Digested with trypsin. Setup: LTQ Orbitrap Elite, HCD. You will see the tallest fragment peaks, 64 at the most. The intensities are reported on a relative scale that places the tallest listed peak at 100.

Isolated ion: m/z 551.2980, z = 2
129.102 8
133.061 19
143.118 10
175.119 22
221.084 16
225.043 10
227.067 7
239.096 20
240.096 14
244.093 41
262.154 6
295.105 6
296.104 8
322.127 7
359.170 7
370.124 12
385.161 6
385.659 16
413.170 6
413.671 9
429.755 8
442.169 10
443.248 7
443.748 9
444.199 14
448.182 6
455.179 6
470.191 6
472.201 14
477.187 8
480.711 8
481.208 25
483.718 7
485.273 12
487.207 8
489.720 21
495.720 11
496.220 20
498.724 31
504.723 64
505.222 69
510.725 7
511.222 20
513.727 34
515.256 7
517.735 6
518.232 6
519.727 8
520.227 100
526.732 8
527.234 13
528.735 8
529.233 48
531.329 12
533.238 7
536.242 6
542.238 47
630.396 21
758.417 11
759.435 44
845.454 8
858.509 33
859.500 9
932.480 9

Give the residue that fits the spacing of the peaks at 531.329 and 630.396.
Peak-to-peak difference 99.067; matches valine (V), residue mass 99.068.

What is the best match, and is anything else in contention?
1. DQVEVDLKR (99%)

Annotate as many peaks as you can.
- 175.119: y1
- 227.067: b2-NH3
- 244.093: b2
- 429.755: y7++
- 455.179: b4-NH3
- 472.201: b4
- 485.273: y8-NH3++
- 531.329: y4
- 630.396: y5
- 759.435: y6
- 858.509: y7

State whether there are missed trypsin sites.
n = 1; after K8.